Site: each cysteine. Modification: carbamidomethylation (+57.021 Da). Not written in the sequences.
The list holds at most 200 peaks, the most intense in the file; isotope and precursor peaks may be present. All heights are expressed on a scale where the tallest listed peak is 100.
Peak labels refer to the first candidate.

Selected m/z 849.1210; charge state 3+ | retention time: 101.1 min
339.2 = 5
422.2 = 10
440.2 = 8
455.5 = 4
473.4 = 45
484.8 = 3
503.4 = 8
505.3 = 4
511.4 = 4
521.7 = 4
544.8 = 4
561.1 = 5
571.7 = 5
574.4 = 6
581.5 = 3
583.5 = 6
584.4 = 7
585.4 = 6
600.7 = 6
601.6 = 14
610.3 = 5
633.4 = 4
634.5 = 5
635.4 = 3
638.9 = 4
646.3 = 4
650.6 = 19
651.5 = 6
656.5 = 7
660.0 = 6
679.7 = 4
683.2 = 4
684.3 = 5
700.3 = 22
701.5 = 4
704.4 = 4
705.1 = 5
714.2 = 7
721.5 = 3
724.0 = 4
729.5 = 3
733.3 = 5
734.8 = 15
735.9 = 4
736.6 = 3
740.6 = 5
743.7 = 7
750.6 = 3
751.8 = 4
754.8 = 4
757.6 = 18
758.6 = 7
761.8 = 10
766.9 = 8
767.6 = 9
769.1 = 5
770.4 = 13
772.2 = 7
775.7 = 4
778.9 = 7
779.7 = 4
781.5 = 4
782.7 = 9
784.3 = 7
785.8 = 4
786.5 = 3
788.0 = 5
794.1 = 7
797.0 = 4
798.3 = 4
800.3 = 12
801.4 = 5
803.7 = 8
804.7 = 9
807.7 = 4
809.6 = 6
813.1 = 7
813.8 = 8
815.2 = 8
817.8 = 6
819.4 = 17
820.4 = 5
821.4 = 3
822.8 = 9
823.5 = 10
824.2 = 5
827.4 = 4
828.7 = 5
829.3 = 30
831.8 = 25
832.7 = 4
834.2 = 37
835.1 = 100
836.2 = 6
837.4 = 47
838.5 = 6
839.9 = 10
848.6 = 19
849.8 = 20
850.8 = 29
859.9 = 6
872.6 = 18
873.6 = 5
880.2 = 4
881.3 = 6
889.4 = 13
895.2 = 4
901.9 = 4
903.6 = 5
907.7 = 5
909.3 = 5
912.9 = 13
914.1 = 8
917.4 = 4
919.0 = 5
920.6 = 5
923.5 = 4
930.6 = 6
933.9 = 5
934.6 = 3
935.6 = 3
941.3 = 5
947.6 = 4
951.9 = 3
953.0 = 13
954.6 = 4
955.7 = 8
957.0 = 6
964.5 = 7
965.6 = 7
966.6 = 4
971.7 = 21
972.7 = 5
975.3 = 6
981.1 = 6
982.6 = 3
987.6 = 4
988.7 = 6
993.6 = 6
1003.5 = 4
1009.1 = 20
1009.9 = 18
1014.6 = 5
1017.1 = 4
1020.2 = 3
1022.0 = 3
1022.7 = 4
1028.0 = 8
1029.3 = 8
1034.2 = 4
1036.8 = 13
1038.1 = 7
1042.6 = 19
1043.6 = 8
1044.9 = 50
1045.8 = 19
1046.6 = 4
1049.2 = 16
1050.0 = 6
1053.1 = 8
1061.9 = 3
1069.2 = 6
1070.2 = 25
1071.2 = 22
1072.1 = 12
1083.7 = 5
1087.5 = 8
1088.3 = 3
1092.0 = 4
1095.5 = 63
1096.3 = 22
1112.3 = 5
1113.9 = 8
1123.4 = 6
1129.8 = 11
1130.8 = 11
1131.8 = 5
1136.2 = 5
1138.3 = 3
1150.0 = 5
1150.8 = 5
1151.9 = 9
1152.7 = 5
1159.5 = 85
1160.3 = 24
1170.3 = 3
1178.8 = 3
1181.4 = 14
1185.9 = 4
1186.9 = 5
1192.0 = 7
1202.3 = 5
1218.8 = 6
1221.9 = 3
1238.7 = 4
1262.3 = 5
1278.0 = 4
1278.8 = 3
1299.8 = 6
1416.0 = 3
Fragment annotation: y(4) (473.4) | y(7) (757.6) | y(8) (872.6) | y(9) (971.7) | y(10) (1042.6) | y(11) (1129.8) | y(15)²⁺ (770.4) | y(19)²⁺ (1009.1) | y(20)²⁺ (1044.9) | y(21)²⁺ (1095.5) | y(22)²⁺ (1130.8) | y(23)²⁺ (1159.5) | b(12) (1218.8) | b(17)²⁺ (837.4) | b(13)-H2O²⁺ (650.6) | y(7) isotope (758.6) | y(8) isotope (873.6) | y(9) isotope (972.7) | y(10) isotope (1043.6)
Best candidate: EVGATANDLIVLVVSAVDGVQPQTK plus a sodium ion in place of a proton (+21.982 Da), site not determined
Confidence in the match: high, 90%
Species: Trypanosoma brucei

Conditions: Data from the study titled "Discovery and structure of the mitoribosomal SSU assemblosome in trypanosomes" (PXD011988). Source organism: Trypanosoma brucei brucei TREU927. Sample details: strain: TREU927; material: affinity-purified mitoribosomal small subunit assembly intermediate. Digested with trypsin. These spectra were measured on LTQ Orbitrap Elite. Fragment m/z values are accurate only to about 0.5.